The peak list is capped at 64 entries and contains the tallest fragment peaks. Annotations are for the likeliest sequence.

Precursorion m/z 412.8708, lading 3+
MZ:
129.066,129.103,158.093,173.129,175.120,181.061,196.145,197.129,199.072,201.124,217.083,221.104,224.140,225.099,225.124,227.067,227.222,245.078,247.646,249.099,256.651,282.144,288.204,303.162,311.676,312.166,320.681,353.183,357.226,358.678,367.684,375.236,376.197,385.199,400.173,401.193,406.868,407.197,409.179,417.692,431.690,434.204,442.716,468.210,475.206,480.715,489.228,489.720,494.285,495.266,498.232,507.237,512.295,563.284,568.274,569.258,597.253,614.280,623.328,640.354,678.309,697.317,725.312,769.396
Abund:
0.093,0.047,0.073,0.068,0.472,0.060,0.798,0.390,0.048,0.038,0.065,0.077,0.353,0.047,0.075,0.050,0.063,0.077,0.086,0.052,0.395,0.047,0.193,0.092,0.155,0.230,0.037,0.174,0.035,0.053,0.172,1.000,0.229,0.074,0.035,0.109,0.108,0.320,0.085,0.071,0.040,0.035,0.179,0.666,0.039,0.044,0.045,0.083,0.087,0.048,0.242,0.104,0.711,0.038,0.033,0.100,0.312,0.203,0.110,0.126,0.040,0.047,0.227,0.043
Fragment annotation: 158.09 -> y1-NH3, 173.13 -> int. SL-CO, 175.12 -> y1, 199.07 -> int. E(-h2o)D-CO, 201.12 -> int. SL, 217.08 -> int. DE-CO, 224.14 -> b2-H2O, 225.10 -> int. HS, 225.12 -> b2-NH3, 227.07 -> int. E(-h2o)D, 245.08 -> int. DE, 247.65 -> y4-H2O²⁺, 256.65 -> y4²⁺, 288.20 -> y2, 311.68 -> y5-H2O²⁺, 312.17 -> y5-NH3²⁺, 320.68 -> y5²⁺, 353.18 -> b3, 357.23 -> y3-H2O, 375.24 -> y3, 376.20 -> y6-H2O²⁺, 385.20 -> y6²⁺, 406.87 -> parent-H2O³⁺, 407.20 -> parent-NH3³⁺, 431.69 -> b7²⁺, 434.20 -> y7-NH3²⁺, 442.72 -> y7²⁺, 468.21 -> b4, 475.21 -> b8²⁺, 489.23 -> y8-H2O²⁺, 489.72 -> y8-NH3²⁺, 494.29 -> y4-H2O, 495.27 -> y4-NH3, 498.23 -> y8²⁺, 512.30 -> y4, 569.26 -> a5, 597.25 -> b5, 623.33 -> y5-NH3, 640.35 -> y5, 697.32 -> a6, 725.31 -> b6, 769.40 -> y6
Suggested sequence: QLE(-h2o)DEQHSLR
Certainty: very likely, 85%
Alternatives: none
Modifications: dehydration on E3
Chemical formula: C51H81N17O19
Monoisotopic mass: 1235.5895 Da
Mass error: +0.9 ppm
Bond coverage: 8 of 9
Neutral mass: 1235.591 Da

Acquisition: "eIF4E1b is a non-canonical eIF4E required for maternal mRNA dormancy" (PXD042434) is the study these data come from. Taxon: Danio rerio. The proteins had been digested by trypsin. Fragmented using HCD.